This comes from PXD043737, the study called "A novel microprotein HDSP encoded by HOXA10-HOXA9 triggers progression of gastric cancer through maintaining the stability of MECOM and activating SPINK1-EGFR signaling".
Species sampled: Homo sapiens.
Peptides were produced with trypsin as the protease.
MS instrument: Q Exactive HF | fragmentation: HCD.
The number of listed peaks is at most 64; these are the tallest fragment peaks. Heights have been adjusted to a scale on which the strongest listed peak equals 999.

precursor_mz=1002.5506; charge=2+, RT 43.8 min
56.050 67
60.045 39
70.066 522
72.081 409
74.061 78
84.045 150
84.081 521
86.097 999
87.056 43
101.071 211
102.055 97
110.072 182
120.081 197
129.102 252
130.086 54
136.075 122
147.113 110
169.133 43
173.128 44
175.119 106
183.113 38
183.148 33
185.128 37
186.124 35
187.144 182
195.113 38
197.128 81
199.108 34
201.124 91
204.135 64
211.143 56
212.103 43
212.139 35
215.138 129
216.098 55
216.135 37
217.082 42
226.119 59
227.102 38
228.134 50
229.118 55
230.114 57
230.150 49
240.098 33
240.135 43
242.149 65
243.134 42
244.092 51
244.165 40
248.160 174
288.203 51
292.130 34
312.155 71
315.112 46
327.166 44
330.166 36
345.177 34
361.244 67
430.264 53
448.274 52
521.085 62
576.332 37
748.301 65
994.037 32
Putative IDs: {"KSEIQTLKEEIEQSLTK": 0.90}
Molecular formula: C86H150N22O32 | Calculated mass: 2003.0787 Da | Mass error: +4.0 ppm | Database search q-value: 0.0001 | Precursor neutral mass: 2003.087 Da | Order not fixed by the main ion series: K1-S2, I4-E12
Annotated peaks: 147.11 y1; 248.16 y2; 361.24 y3; 448.27 y4; 576.33 y5; 216.14 b2; 345.18 b3; 129.10 y1-H2O; 130.09 y1-NH3; 230.15 y2-H2O; 430.26 y4-H2O; 199.11 b2-NH3; 327.17 b3-H2O; 994.04 parent-NH3^2; 312.16 int SEI-H2O; 330.17 int SEI; 60.05 Imm-S; 74.06 Imm-T; 84.05 Imm-E-H2O; 84.08 Imm-K-NH3; 86.10 Imm-L/I; 101.07 Imm-Q; 102.06 Imm-E